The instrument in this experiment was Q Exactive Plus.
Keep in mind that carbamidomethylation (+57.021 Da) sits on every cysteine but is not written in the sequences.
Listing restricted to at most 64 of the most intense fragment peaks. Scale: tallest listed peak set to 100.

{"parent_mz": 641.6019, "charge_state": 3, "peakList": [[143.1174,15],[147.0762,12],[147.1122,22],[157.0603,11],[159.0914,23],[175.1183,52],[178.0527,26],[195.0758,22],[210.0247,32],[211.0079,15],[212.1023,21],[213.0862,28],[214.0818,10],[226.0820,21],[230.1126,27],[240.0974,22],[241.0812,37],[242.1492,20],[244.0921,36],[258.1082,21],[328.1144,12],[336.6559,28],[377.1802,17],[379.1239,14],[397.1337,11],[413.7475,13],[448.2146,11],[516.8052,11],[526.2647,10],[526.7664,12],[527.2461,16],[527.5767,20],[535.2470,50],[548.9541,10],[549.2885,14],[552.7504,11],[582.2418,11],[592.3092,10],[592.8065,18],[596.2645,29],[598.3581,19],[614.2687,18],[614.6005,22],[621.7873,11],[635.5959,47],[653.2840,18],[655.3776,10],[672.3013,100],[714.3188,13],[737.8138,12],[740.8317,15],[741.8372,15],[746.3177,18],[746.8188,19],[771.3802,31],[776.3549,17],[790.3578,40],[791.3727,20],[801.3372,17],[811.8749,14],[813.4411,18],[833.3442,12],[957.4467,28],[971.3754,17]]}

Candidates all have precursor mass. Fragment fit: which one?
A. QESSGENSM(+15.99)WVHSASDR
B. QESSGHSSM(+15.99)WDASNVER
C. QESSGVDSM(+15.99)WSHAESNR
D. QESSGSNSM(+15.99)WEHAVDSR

Option A. Per candidate, the matched b and y ions number 14 for A, 5 for B, 4 for C and 5 for D.

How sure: secure, 99%
Explained peaks: 672.3013 (y6), 175.1183 (y1), 535.2470 (y5), 635.5959 (parent-H2O^3), 241.0812 (b2-NH3), 244.0921 (int EN), 771.3802 (y7), 596.2645 (y10^2), 336.6559 (y6^2), 957.4467 (y8), 230.1126 (a2), 159.0914 (Imm-W), 240.0974 (b2-H2O), 226.0820 (int EN-H2O), 258.1082 (b2), 746.8188 (y13^2 iso1), 653.2840 (y11^2), 746.3177 (y13^2), 377.1802 (y3), 714.3188 (y13-CH4SO^2), 328.1144 (b3-NH3), 833.3442 (y15^2), 737.8138 (y13-NH3^2), 552.7504 (y9^2), 448.2146 (y4)